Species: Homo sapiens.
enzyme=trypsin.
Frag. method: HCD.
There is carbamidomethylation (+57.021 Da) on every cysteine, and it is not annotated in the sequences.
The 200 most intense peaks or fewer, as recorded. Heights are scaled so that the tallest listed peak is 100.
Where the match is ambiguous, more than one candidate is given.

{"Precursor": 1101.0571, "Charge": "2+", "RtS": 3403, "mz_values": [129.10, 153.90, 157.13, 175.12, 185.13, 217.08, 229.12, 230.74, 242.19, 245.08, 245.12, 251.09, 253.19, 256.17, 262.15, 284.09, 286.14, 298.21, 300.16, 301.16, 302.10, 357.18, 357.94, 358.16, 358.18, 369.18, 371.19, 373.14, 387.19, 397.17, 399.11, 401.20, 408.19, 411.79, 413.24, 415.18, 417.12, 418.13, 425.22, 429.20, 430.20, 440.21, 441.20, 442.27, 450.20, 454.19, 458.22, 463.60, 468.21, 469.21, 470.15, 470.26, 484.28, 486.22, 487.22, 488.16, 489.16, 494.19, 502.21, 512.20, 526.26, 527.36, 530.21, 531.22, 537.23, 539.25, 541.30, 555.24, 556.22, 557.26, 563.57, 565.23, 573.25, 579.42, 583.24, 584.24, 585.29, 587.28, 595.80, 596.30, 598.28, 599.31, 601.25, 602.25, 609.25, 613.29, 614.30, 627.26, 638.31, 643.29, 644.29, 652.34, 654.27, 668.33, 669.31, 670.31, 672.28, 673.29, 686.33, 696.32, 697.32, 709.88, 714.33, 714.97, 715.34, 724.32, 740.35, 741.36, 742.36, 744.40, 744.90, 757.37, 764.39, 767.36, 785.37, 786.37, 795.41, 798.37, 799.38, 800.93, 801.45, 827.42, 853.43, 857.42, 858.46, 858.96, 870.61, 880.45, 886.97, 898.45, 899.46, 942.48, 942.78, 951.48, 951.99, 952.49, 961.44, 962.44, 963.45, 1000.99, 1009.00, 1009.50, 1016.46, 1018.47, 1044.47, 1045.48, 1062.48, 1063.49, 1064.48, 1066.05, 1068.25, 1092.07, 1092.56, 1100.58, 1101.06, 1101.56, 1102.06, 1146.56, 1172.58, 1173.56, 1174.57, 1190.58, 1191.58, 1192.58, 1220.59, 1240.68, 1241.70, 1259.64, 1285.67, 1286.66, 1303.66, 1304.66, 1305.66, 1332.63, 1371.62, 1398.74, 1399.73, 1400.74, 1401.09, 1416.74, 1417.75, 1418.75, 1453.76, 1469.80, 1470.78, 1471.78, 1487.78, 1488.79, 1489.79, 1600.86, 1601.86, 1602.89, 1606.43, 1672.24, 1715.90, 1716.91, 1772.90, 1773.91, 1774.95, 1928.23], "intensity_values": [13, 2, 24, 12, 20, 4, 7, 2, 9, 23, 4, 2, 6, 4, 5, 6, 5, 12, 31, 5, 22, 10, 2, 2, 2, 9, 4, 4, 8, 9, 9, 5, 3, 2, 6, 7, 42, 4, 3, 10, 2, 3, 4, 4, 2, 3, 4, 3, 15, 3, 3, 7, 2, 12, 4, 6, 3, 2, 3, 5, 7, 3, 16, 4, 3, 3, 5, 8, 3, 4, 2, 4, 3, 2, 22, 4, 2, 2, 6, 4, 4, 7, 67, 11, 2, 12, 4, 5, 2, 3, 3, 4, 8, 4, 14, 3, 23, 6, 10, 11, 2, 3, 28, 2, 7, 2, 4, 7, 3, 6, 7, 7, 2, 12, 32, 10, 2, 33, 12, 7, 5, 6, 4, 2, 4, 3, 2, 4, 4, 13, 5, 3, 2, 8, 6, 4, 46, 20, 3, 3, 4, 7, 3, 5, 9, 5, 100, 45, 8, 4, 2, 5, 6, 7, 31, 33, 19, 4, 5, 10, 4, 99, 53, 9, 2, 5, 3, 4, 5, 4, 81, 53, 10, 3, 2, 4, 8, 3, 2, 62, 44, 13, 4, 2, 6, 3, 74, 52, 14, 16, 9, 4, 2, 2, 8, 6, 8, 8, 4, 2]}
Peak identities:
175.12	y1 +R
262.15	y2 +S
425.22	y3 +Y
526.26	y4 +T
613.29	y5 +S
741.36	y6 +Q
798.37	y7 +G
961.44	y8 +Y
1062.48	y9 +T
1190.58	y10 +K
595.80	y10++
1303.66	y11 +L
652.34	y11++
1416.74	y12 +L
1487.78	y13 +A
744.40	y13++
1600.86	y14 +I
800.93	y14++
1715.90	y15 +D
886.97	y16++ +G
951.48	y17++ +E
1009.00	y18++ +D
185.13	b2 +AL
300.16	b3 +D
429.20	b4 +E
486.22	b5 +G
601.25	b6 +D
714.33	b7 +I
785.37	b8 +A
898.45	b9 +L
1240.68	b12 +LKT
245.12	y2-NH3
408.19	y3-NH3
1044.47	y9-H2O
1172.58	y10-H2O
1173.56	y10-NH3
587.28	y10-NH3++
1398.74	y12-H2O
1399.73	y12-NH3
942.48	y17-H2O++
468.21	b5-H2O
583.24	b6-H2O
696.32	b7-H2O
767.36	b8-H2O
880.45	b9-H2O
157.13	a2
401.20	a4
458.22	a5
573.25	a6
686.33	a7
757.37	a8
1101.06	p++
217.08	internal-DE-CO
229.12	internal-LD
242.19	internal-LK
245.08	internal-DE
284.09	internal-DEG-H2O
286.14	internal-GDI
298.21	internal-IAL
302.10	internal-DEG
357.18	internal-GDIA
358.16	internal-LDE
413.24	internal-DIAL
415.18	internal-LDEG
417.12	internal-DEGD
450.20	internal-TYGQ
301.16	b3 isotope
358.18	internal-GDIA isotope
418.13	internal-DEGD isotope
430.20	b4 isotope
469.21	b5-H2O isotope
487.22	b5 isotope
584.24	b6-H2O isotope
596.30	y10++ isotope
602.25	b6 isotope
614.30	y5 isotope
697.32	b7-H2O isotope
715.34	b7 isotope
742.36	y6 isotope
744.90	y13++ isotope
786.37	b8 isotope
799.38	y7 isotope
962.44	y8 isotope
963.45	y8 2nd isotope
1009.50	y18++ isotope
1045.48	y9-H2O isotope
1063.49	y9 isotope
1064.48	y9 2nd isotope
1101.56	p++ isotope
1102.06	p++ 2nd isotope
1191.58	y10 isotope
1192.58	y10 2nd isotope
1241.70	b12 isotope
1304.66	y11 isotope
1305.66	y11 2nd isotope
1417.75	y12 isotope
1418.75	y12 2nd isotope
1488.79	y13 isotope
1489.79	y13 2nd isotope
1601.86	y14 isotope
1716.91	y15 isotope
Suggested sequence: ALDEGDIALLKTYGQSTYSR
Conf.: 0.99
Formula: C96H153N25O34 | Cleavages seen: 18 of 19 | Protein: 26S proteasome regulatory subunit 7 (PSMC2, P35998) | Precursor neutral mass: 2200.100 Da | Residues whose order the peaks leave open: A1-L2